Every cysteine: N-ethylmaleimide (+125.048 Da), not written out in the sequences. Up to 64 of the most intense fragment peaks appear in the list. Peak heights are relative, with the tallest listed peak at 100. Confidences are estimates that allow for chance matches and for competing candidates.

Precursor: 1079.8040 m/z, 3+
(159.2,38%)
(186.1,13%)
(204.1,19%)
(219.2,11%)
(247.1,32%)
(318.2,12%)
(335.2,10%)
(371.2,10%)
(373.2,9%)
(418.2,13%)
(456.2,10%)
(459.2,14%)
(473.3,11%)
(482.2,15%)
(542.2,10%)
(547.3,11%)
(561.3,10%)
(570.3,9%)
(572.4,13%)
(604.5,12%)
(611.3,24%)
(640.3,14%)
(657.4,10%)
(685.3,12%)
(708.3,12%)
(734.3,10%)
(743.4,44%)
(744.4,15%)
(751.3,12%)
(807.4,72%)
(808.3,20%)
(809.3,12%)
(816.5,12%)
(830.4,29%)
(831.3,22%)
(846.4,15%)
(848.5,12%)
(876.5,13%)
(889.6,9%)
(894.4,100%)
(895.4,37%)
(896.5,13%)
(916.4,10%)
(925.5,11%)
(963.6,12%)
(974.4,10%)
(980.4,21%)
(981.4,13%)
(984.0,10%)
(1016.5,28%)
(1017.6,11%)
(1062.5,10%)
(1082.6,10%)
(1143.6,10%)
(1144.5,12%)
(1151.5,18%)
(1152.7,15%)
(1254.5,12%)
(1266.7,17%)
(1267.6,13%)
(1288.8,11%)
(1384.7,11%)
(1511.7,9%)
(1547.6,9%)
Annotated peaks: 159.2 imm(W); 186.1 y2-H2O; 204.1 y2; 219.2 a2; 247.1 b2; 318.2 b3; 335.2 y3; 482.2 y4; 561.3 b5; 611.3 y5; 708.3 b6; 807.4 y7; 808.3 y7 13C; 848.5 y15 2+; 894.4 y8; 895.4 y8 13C; 980.4 b9; 981.4 b9 13C; 984.0 y18 2+; 1062.5 y9-H2O; 1143.6 b10; 1151.5 y10; 1152.7 y10 13C; 1254.5 b11-NH3; 1266.7 y11; 1267.6 y11 13C; 1384.7 b12
Interpretation: VFAWGM[+15.9949]GTNYQLGTGQDEDAWSPVEM[+15.9949]MGK
ID confidence: 90%
Competing matches: VFAWGM[+15.9949]GTNYQLGTGQDEDAWSPVEMM[+15.9949]GK (confidence 10%)
Localization is not certain.
Theoretical neutral mass: 3236.3889 Da | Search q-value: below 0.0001 | Species: Homo sapiens | Observed mass: 3236.390 Da

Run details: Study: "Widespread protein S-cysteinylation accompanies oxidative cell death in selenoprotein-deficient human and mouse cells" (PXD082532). Species in the dataset: Homo sapiens and Mus musculus. Sample conditions: extract: in-gel tryptic digest. Proteins were subjected to digestion with trypsin. The instrument in this experiment was Orbitrap Fusion Lumos; ions were fragmented by HCD. Fragment tolerance: 0.5 m/z.